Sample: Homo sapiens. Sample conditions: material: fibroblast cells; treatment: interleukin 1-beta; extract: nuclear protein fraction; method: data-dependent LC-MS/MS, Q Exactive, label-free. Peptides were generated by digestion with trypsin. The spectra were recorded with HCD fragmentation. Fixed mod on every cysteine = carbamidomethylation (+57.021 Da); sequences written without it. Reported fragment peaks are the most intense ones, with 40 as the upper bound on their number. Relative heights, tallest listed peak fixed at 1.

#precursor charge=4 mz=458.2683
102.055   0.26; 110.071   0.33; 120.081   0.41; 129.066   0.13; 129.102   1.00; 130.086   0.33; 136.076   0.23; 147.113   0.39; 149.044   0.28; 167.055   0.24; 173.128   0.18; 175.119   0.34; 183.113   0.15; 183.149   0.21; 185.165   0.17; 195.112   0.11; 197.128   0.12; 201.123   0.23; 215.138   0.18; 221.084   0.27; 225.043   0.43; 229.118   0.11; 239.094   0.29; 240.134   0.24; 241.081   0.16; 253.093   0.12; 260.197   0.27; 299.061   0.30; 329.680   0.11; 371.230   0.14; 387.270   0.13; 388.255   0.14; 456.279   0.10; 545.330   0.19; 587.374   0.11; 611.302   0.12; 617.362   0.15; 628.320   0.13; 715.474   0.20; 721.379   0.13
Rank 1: KELQELSSSIKDLVLK (confidence 0.90)
Modified residues: none
Theoretical neutral mass: 1829.0510 Da
Share of listed intensity explained: 38%
Backbone bonds with an ion: 7 of 15
Precursor neutral mass: 1829.044 Da
Order taken from the database: K1-L3, Q4-E5, S7-I10, D12-V14
Peak labels: 147.113 is y_1 | 260.197 is y_2 | 587.374 is y_5 | 715.474 is y_6 | 545.330 is y_10++ | 371.230 is b_3 | 628.320 is b_5 | 129.102 is y_1-H2O | 130.086 is y_1-NH3 | 240.134 is b_2-H2O | 611.302 is b_5-NH3 | 456.279 is KDLV internal | 102.055 is imm. E